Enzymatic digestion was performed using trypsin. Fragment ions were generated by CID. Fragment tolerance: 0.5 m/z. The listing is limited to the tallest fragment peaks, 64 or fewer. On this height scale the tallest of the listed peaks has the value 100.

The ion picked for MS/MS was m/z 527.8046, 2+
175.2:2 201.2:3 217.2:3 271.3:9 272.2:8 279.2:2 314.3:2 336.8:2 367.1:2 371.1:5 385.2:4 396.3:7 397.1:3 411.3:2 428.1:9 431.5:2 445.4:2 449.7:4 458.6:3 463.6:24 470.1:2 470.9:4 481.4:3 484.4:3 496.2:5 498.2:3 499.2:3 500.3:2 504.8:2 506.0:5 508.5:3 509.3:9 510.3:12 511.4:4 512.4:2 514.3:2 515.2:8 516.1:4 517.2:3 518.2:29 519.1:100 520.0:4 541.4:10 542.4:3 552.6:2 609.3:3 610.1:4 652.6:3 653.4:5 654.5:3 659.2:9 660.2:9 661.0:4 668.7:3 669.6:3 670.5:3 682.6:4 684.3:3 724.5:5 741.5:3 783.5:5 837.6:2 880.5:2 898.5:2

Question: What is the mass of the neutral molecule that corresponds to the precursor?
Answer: 1053.595 Da, which is the difference m/z − 1.00728 multiplied by 2.

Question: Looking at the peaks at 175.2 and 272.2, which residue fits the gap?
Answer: The gap equals 97.0 and corresponds to proline (P), which has a residue mass of 97.1.

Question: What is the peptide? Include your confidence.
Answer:
1. EALAELRPR [very high]

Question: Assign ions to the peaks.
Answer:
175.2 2 y1
201.2 3 b2
217.2 3 none
271.3 9 y4²⁺
272.2 8 y2
279.2 2 none
314.3 2 none
336.8 2 none
367.1 2 none
371.1 5 none
385.2 4 b4
396.3 7 none
397.1 3 none
411.3 2 y3-NH3
428.1 9 y7²⁺ or y3
431.5 2 none
445.4 2 none
449.7 4 none
458.6 3 none
463.6 24 y8²⁺
470.1 2 none
470.9 4 none
481.4 3 none
484.4 3 none
496.2 5 none
498.2 3 none
499.2 3 none
500.3 2 none
504.8 2 none
506.0 5 none
508.5 3 none
509.3 9 none
510.3 12 none
511.4 4 none
512.4 2 none
514.3 2 b5
515.2 8 none
516.1 4 none
517.2 3 none
518.2 29 none
519.1 100 p-H2O²⁺
520.0 4 none
541.4 10 y4
542.4 3 y4 M+1
552.6 2 none
609.3 3 b6-H2O
610.1 4 none
652.6 3 none
653.4 5 y5-NH3
654.5 3 y5-NH3 M+1
659.2 9 none
660.2 9 none
661.0 4 none
668.7 3 none
669.6 3 none
670.5 3 none
682.6 4 none
684.3 3 none
724.5 5 y6-NH3
741.5 3 y6
783.5 5 b7
837.6 2 y7-NH3
880.5 2 b8
898.5 2 none

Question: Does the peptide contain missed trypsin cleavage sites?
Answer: None.

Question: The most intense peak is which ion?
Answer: m/z 519.1 is assigned as p-H2O²⁺, that is, the whole peptide after loss of water.

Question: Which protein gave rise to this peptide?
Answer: Metabotropic glutamate receptor 3 (CGI_10001665, K1RWX7), residues 226 to 234 (not unique: other genes encoding it, 1).